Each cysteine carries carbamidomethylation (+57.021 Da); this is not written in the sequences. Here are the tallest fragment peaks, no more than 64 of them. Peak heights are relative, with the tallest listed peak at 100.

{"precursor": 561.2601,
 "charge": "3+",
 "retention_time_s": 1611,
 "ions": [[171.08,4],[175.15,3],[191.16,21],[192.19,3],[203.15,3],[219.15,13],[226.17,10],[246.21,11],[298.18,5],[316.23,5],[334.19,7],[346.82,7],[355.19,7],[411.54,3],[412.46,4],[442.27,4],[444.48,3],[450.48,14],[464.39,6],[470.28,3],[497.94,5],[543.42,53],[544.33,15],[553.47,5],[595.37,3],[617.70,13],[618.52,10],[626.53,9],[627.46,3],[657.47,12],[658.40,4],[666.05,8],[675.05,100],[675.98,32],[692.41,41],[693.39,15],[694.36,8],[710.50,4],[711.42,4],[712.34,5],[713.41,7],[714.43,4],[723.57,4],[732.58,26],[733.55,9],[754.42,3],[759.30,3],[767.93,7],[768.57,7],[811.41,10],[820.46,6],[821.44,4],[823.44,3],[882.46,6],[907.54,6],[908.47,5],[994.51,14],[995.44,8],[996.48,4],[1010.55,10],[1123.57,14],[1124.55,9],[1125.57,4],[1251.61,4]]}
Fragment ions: 175.15 [y1], 464.39 [y4], 595.37 [y5], 298.18 [y5++], 692.41 [y6], 346.82 [y6++], 820.46 [y7], 907.54 [y8], 994.51 [y9], 497.94 [y9++], 1123.57 [y10], 1251.61 [y11], 626.53 [y11++], 675.05 [y12++], 450.48 [y12+++], 732.58 [y13++], 767.93 [y14++], 219.15 [b2], 334.19 [b3], 754.42 [b14++], 666.05 [y12-H2O++], 316.23 [b3-H2O], 191.16 [a2], 617.70 [y11-H2O++ or y11-NH3++], 693.39 [y6 13C], 821.44 [y7 13C], 908.47 [y8 13C], 995.44 [y9 13C], 1124.55 [y10 13C]
Potential peptides:
  FADPQESSKPMSAMR [secure]
Modifications: none; Molecular formula: C70H112N20O24S2; Calculated mass: 1680.7600 Da; Matched intensity: 57%; Bond coverage: 12 of 14; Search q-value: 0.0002; Measured neutral mass: 1680.758 Da; Order taken from the database: S12-M14

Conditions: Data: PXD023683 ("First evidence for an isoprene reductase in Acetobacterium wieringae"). Sample conditions: organism: enrichment culture (Acetobacterium wieringae and Comamonas sp.); material: cells; medium: H2/bicarbonate minimal medium; treatment: isoprene; time: 10 days. Proteins were subjected to digestion with trypsin. Which instrument and fragmentation? Orbitrap Fusion Lumos and HCD. Fragment tolerance: 0.5 m/z.